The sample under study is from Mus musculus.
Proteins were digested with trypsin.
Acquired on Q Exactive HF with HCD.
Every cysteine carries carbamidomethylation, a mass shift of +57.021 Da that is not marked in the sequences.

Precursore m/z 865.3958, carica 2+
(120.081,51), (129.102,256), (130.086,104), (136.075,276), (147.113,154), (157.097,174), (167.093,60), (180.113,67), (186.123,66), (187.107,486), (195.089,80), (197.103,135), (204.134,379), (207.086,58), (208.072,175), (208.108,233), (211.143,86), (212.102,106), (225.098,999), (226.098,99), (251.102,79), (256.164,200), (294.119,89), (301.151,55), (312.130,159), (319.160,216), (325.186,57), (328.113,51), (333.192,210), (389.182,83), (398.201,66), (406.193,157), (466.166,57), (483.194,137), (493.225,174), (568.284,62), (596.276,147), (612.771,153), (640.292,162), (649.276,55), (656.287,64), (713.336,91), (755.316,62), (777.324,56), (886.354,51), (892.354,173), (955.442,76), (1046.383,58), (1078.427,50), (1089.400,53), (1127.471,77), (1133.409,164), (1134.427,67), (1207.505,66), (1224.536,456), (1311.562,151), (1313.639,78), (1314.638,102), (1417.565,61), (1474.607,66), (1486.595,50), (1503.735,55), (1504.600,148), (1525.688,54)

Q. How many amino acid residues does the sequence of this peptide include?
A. It contains 15 residues.

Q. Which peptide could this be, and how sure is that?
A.
* VGVYSPGDNQHQDWK (0.99)

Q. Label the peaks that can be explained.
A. y10 at 1224.536 | imm. Y at 136.075 | a2 at 129.102 | y2 at 333.192 | b3 at 256.164 | b2 at 157.097 | y1 at 147.113 | y10++ at 612.771 | y11 at 1311.562 | y1-NH3 at 130.086 | y5 at 713.336 | y9 at 1127.471 | y7 at 955.442 | y10-NH3 at 1207.505 | y11++ at 656.287

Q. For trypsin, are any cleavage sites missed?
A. None.

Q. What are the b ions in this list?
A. b2 and b3.

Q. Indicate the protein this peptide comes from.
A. A-kinase anchor protein 3 (Akap3, O88987), residues 17 to 31.

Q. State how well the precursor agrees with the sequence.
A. The m/z calculates to 865.4001, so the error is -4.9 ppm.